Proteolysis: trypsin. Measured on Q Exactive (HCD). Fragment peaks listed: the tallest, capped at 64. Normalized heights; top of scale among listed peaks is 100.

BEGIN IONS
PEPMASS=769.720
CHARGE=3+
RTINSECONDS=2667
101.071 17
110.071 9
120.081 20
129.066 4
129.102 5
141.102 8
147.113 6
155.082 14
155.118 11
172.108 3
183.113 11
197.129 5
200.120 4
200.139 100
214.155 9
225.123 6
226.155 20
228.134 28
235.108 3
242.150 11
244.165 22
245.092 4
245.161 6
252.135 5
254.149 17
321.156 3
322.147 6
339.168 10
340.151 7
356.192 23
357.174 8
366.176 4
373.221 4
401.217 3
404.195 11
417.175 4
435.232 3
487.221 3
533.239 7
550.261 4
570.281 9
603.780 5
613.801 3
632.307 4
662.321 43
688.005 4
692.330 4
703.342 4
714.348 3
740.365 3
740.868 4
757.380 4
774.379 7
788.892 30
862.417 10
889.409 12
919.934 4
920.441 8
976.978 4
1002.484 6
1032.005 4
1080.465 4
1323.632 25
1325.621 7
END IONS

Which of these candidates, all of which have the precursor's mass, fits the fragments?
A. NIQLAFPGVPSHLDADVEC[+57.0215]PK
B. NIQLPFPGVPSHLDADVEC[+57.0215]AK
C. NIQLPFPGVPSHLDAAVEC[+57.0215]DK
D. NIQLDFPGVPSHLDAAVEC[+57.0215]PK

D, i.e. NIQLDFPGVPSHLDAAVEC[+57.0215]PK.

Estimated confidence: 0.99
Annotated peaks:
101.07  Q immonium
110.07  H immonium
120.08  F immonium
129.10  y1-18
147.11  y1
155.08  int. PG
197.13  int. VP
200.14  a2
214.16  int. IQ-28
226.16  y2-18
228.13  b2
242.15  int. IQ
244.17  y2
254.15  int. PGV
339.17  b3-17
356.19  b3
357.17  int. QLD
366.18  int. HLD
401.22  int. FPGV
404.20  y3
417.18  int. DFPG
435.23  int. PSHL
533.24  y4
550.26  int. PSHLD
570.28  y10^2+
613.80  y11^2+
632.31  y5
662.32  y12^2+
703.34  y6
714.35  b6-17
740.37  y14^2+
740.87  y14^2+ isotope
774.38  y7
788.89  y15^2+
862.42  y16^2+
889.41  y8
919.93  y17^2+
920.44  y17^2+ isotope
1002.48  y9
1032.01  y19-17^2+
1323.63  y12